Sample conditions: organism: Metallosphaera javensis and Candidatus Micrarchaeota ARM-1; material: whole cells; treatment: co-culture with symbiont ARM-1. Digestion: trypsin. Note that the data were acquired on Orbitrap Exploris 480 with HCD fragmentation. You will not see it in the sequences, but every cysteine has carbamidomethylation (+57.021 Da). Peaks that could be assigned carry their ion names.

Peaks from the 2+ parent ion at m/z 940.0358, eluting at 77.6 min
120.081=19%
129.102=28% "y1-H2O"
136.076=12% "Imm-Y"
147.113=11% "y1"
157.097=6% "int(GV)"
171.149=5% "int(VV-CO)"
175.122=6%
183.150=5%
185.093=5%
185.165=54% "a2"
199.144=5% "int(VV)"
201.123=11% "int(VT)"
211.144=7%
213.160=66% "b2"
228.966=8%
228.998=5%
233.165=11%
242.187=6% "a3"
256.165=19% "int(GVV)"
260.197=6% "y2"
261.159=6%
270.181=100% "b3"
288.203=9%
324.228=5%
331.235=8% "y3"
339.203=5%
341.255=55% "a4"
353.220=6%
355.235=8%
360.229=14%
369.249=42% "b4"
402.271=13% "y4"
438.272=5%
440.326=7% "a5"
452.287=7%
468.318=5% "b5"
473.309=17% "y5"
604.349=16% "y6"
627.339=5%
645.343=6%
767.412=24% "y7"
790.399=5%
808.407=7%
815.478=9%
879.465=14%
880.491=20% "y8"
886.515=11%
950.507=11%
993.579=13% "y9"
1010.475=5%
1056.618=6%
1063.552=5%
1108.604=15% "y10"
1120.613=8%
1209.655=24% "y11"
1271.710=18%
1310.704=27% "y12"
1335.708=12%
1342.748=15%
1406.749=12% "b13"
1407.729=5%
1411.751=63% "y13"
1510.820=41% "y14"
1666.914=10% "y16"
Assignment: VLGVVTTTDLLYMAAALK [99%]
Molecular formula: C86H147N19O25S
Theoretical neutral mass: 1878.0536 Da
Error: +1.8 ppm
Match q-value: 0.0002